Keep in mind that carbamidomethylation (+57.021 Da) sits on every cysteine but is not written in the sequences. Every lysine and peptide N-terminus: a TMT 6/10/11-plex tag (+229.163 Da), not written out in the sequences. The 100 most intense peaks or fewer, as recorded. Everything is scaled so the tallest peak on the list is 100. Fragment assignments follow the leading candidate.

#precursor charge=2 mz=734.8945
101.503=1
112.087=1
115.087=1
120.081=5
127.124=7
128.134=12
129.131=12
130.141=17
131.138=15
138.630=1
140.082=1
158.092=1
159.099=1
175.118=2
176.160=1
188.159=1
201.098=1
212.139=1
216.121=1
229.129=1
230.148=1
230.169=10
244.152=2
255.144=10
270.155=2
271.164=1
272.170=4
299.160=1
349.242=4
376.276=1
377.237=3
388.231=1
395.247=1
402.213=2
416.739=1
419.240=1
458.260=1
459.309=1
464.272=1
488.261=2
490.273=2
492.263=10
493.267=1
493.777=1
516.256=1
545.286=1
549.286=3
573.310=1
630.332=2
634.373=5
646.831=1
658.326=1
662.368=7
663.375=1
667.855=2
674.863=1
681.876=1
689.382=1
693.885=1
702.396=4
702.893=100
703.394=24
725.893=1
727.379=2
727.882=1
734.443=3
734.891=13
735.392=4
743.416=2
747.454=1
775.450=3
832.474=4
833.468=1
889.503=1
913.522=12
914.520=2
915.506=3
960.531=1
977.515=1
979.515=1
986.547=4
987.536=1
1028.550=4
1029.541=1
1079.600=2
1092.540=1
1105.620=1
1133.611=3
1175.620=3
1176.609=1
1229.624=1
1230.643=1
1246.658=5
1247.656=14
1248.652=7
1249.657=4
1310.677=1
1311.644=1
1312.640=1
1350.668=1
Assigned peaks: y(1)+ at 175.12; y(2)+ at 272.17; y(3)+ at 419.24; y(4)+ at 490.27; y(9)+ at 977.52; y(10)+ at 1092.54; b(1)+ at 377.24; b(2)+ at 492.26; b(3)+ at 549.29; b(4)+ at 662.37; b(5)+ at 775.45; b(6)+ at 832.47; b(7)+ at 979.52; y(1)-NH3+ at 158.09; y(2)-NH3+ at 255.14; y(3)-NH3+ at 402.21; y(5)-CH4SO+ at 573.31; y(6)-CH4SO+ at 630.33; y(7)-CH4SO+ at 743.42; y(9)-CH4SO+ at 913.52; y(10)-CH4SO+ at 1028.55; b(7)-CH4SO+ at 915.51; b(8)-CH4SO+ at 986.55; b(9)-CH4SO+ at 1133.61; a(1)+ at 349.24; a(2)+ at 464.27; a(4)+ at 634.37; a(5)+ at 747.45; precursor-CH4SO++ at 702.89; precursor++ at 734.89; Imm-R-NH3 at 112.09; Imm-F at 120.08; tag ion at 230.17; reporter ion at 127.12; reporter ion at 128.13; reporter ion at 129.13; reporter ion at 130.14; reporter ion at 131.14; b(2)+ isotope at 493.27; b(4)+ isotope at 663.38; precursor-CH4SO++ isotope at 703.39; precursor++ isotope at 735.39; y(9)-CH4SO+ isotope at 914.52
Interpretation: FDGILGM(+15.99)AFPR (secure, 99%)
PTMs: oxidation on M7; Elemental formula: C65[13C]4H106N15[15N]O17S; Mass error: -0.2 ppm; Matched intensity: 78%; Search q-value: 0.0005

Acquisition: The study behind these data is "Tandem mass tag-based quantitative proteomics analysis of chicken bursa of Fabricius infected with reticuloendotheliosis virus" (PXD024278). The sample was sourced from Gallus gallus. Sample details: strain: specific-pathogen-free chicken; material: bursa of Fabricius; fraction: 8. The proteins were cleaved with trypsin. Tandem mass spectra were obtained on Q Exactive Plus by means of HCD fragmentation.